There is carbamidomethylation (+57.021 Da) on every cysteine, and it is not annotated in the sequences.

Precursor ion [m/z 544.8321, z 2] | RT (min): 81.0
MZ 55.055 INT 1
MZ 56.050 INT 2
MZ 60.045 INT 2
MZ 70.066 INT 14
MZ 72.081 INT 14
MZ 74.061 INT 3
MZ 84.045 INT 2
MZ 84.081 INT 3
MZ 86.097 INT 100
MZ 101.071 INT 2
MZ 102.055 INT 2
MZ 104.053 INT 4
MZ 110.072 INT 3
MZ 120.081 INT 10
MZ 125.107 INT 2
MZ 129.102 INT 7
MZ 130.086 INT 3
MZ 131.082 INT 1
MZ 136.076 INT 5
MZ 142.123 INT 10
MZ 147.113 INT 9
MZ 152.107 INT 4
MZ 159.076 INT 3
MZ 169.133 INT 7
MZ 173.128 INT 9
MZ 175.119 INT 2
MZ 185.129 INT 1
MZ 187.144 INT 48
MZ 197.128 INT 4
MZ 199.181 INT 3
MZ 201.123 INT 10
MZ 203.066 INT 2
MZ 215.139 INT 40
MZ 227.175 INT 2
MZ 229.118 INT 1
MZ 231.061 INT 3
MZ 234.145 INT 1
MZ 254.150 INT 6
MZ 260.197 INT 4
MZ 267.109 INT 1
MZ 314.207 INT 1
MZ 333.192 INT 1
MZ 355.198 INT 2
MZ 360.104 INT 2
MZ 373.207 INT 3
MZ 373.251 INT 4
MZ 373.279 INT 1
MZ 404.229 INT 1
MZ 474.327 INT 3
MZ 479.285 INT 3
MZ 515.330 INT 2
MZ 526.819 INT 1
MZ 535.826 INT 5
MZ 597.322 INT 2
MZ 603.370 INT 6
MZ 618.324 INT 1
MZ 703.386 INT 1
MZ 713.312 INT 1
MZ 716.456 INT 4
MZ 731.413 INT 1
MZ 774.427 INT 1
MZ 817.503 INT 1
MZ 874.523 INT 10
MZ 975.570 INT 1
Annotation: y1 +K 147.113, y2 +L 260.197, y3 +I 373.279, y4 +T 474.327, y5 +E 603.370, y6 +L 716.456, y7 +T 817.503, y8 +G 874.523, y9 +T 975.570, b2 +LT 215.139, b4 +GT 373.207, y1-H2O 129.102, y1-NH3 130.086, y9-H2O 2+ 479.285, b2-H2O 197.128, b3-H2O 254.150, b4-H2O 355.198, b6-H2O 597.322, a2 187.144, p-H2O 2+ 535.826, internal-TG-CO 131.082, internal-TG 159.076, internal-IL-CO 199.181, internal-IL 227.175, Imm-T 74.061, Imm-E-H2O 84.045, Imm-K-NH3 84.081, Imm-L/I 86.097, Imm-E 102.055
Assignment: LTGTLETILK (99%)
Cleavages seen: 9 of 9
Order not shown by the fragments: none
Another precursor seems to contribute: DDELDVAWK (2+, m/z 545.76): b2 231.061, y2 333.192, b3 360.104, y3 404.229, y5 618.324, y6 731.413

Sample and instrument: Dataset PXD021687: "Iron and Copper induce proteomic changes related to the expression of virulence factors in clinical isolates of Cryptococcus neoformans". Source organism: Cryptococcus neoformans VNI. Sample details: strain: clinical isolate 2807 (VNI); material: cytoplasmic protein extract of yeast cells; medium: minimal medium. Protease: trypsin. Acquired on Q Exactive HF.